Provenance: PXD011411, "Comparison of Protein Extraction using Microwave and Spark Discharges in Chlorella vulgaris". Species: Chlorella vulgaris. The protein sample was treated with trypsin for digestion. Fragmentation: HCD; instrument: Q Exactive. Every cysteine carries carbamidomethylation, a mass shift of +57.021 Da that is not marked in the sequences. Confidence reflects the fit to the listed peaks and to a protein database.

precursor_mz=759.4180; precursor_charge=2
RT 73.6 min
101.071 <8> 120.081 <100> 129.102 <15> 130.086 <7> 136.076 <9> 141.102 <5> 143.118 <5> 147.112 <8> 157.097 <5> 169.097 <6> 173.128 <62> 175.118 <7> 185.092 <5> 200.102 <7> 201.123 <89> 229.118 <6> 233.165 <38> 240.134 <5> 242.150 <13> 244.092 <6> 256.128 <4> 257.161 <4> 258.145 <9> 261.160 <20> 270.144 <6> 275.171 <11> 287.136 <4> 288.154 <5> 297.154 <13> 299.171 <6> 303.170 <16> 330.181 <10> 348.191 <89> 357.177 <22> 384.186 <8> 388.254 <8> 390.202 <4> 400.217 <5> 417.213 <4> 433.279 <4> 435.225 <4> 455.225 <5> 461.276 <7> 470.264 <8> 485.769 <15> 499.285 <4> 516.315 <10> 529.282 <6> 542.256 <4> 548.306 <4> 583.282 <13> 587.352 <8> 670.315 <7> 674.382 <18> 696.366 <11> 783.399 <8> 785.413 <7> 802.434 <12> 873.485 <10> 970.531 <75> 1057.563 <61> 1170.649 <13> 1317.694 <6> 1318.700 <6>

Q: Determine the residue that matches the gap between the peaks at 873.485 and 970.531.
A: gap=97.046; residue=proline (P); residue mass=97.053

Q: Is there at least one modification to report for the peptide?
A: Modifications to report: none.

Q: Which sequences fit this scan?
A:
1) SIFISPAQSAQIQK	secure

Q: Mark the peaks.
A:
ion	m/z
immonium F	120.081
b2	201.123
b3	348.191
y9	970.531
a2	173.128
y10	1057.563
int. IF-CO	233.165
int. IF	261.160
y6	674.382
y9(2+)	485.769
y1-H2O	129.102
int. QI	242.150
y11	1170.649
int. PAQSAQ	583.282
int. PAQ	297.154
y7	802.434
y2	275.171
y4	516.315
y8	873.485
b3-H2O	330.181
y2-NH3	258.145
y1	147.112
y3	388.254
immonium Q	101.071
int. SPAQ	384.186
y5	587.352
b4	461.276
int. AQ	200.102
y7-NH3	785.413
y1-NH3	130.086
int. PA	169.097
y10(2+)	529.282
int. SP	185.092
int. SP-CO	157.097
int. PA-CO	141.102
int. SAQI	400.217
int. PAQSA	455.225
y4-NH3	499.285
y2-H2O	257.161
a4	433.279
int. AQS	287.136
int. SPA	256.128
b5	548.306

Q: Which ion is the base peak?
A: Ion immonium F is the peak at m/z 120.081: the immonium ion of phenylalanine.

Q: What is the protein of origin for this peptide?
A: Uncharacterized protein (D9Q98_001893, A0A9D4TV66), residues 325 to 338.